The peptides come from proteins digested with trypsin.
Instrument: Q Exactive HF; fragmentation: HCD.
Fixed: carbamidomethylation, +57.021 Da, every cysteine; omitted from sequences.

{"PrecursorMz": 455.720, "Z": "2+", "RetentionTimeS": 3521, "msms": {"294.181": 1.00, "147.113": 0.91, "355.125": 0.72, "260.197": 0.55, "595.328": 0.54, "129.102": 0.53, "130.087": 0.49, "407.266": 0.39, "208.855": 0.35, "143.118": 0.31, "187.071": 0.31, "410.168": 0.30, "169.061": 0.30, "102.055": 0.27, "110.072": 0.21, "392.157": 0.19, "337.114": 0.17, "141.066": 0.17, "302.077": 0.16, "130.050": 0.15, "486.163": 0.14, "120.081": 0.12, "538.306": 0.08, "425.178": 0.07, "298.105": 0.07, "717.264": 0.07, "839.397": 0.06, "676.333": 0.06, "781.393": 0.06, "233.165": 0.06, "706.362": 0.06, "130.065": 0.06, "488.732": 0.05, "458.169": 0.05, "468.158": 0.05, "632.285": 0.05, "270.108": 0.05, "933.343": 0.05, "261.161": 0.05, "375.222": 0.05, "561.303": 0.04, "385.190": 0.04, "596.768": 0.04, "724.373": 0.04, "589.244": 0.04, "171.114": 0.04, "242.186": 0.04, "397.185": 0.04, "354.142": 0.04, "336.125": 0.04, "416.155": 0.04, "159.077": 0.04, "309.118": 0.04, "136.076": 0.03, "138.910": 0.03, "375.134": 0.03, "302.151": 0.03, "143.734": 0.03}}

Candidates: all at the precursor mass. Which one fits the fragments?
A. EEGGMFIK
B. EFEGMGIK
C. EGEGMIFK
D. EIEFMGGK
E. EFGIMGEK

(C)

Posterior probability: 0.99
Assignments:
y(1): 147.113
y(2): 294.181
y(3): 407.266
y(4): 538.306
y(5): 595.328
y(6): 724.373
y(7): 781.393
b(2): 187.071
y(1)-H2O: 129.102
y(1)-NH3: 130.087
y(6)-H2O: 706.362
b(2)-H2O: 169.061
b(3)-H2O: 298.105
b(4)-H2O: 355.125
b(5)-H2O: 486.163
a(1): 102.055
a(2): 159.077
internal IF-CO: 233.165
internal IF: 261.161
internal GMI: 302.151
internal GEGM: 375.134
F immonium: 120.081
Further peaks fit a co-eluting peptide: VASEHYDWDLK (3+), giving b(2) 171.114, y(2) 260.197, y(3) 375.222, y(4) 561.303, y(5) 676.333, y(6) 839.397